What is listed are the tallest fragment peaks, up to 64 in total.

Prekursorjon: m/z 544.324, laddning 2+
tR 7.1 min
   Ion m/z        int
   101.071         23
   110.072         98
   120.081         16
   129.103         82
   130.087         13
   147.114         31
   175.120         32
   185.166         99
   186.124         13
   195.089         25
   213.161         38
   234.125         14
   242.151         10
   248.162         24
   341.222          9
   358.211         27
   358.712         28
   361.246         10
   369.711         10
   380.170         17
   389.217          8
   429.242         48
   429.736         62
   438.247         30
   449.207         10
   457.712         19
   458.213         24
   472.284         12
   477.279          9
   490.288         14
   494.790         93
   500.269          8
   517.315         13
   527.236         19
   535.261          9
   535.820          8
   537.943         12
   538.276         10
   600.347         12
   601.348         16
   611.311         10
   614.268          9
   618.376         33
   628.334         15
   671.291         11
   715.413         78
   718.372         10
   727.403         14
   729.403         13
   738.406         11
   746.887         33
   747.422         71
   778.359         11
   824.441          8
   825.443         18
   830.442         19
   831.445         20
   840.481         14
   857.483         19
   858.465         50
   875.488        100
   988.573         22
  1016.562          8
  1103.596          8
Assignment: VLQEKEITK
Probability: 0.99
Explained intensity: 54%; Backbone bonds with an ion: 7 of 8; Protein match: RNA polymerase sigma factor 54 interaction domain protein (DEACI_0791, A0A8S0X6T4); Location: 269-277; Measured neutral mass: 1086.633 Da
Annotation: 101.071 immonium Q | 129.103 y1-H2O | 130.087 y1-NH3 | 147.114 y1 | 185.166 a2 | 213.161 b2 | 242.151 int LQ | 248.162 y2 | 341.222 b3 | 361.246 y3 | 429.242 y7-H2O^2 | 429.736 y7-NH3^2 | 438.247 y7^2 | 472.284 y4-H2O | 490.288 y4 | 494.790 y8^2 | 727.403 b6 | 747.422 y6 | 840.481 b7 | 857.483 y7-H2O | 858.465 y7-NH3 | 875.488 y7 | 988.573 y8
Further peaks fit a co-eluting peptide: HGGGAFSGKDPTKVDR [z=3] - 175.120 y1 | 195.089 b2 | 380.170 b5 | 389.217 y3 | 517.315 y4 | 527.236 b6 | 614.268 b7 | 671.291 b8 | 715.413 y6 | 830.442 y7

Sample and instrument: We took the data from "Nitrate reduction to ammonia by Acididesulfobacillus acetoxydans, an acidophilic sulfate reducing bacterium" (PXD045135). Taxonomy: Acididesulfobacillus acetoxydans. Sample conditions: strain: DSM 29876; material: cells; medium: anoxic basal medium with glycerol and yeast extract; time: mid-exponential phase; treatment: nitrate as electron acceptor (20 mM nitrate). Digested with trypsin. MS2 spectra: HCD, acquired on Orbitrap Exploris 480.